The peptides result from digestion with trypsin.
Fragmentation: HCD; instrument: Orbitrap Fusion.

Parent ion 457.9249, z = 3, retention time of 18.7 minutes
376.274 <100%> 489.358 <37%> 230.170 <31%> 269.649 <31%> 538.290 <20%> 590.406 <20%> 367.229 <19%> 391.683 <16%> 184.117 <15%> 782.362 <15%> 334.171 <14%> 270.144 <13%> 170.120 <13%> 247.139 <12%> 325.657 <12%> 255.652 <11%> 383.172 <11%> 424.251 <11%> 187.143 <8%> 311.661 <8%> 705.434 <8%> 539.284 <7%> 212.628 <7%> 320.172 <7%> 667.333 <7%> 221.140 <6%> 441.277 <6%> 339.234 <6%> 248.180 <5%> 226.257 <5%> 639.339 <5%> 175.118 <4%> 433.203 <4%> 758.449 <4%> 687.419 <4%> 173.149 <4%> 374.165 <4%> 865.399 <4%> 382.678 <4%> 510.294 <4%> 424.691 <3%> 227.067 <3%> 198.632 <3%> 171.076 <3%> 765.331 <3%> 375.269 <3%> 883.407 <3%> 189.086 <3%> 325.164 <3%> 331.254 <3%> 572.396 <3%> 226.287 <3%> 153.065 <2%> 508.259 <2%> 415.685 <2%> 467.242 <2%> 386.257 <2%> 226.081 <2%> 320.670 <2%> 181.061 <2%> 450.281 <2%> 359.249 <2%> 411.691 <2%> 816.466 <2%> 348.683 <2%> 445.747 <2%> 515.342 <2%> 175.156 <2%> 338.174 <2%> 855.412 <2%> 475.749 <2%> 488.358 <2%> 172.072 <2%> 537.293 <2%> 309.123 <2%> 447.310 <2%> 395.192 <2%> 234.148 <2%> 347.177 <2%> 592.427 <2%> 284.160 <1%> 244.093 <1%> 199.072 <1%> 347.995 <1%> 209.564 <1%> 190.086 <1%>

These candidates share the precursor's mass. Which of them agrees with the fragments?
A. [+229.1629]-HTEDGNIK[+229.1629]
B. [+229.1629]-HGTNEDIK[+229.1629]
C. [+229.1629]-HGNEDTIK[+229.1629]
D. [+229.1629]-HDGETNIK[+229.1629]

Candidate C: [+229.1629]-HGNEDTIK[+229.1629]. The matched b and y ions number 5 for A, 9 for B, 15 for C and 7 for D.

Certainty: 99%
Marked peaks:
m/z 376.274: y1+
m/z 489.358: y2+
m/z 230.170: cleaved tag
m/z 269.649: b3++
m/z 538.290: b3+
m/z 590.406: y3+
m/z 367.229: b1+
m/z 391.683: b5++
m/z 184.117: b1++
m/z 782.362: b5+
m/z 334.171: b4++
m/z 325.657: b4-NH3++
m/z 383.172: b5-NH3++
m/z 424.251: b2+
m/z 705.434: y4+
m/z 212.628: b2++
m/z 667.333: b4+
m/z 339.234: a1+
m/z 639.339: a4+
m/z 433.203: b6-H2O++
m/z 687.419: y4-H2O+
m/z 865.399: b6-H2O+
m/z 382.678: b5-H2O++
m/z 510.294: a3+
m/z 765.331: b5-NH3+
m/z 883.407: b6+
m/z 325.164: b4-H2O++
m/z 572.396: y3-H2O+
m/z 226.081: int. NE-H2O
m/z 359.249: y1-NH3+
m/z 816.466: y5-H2O+
m/z 855.412: a6+
m/z 172.072: int. GN
m/z 244.093: int. NE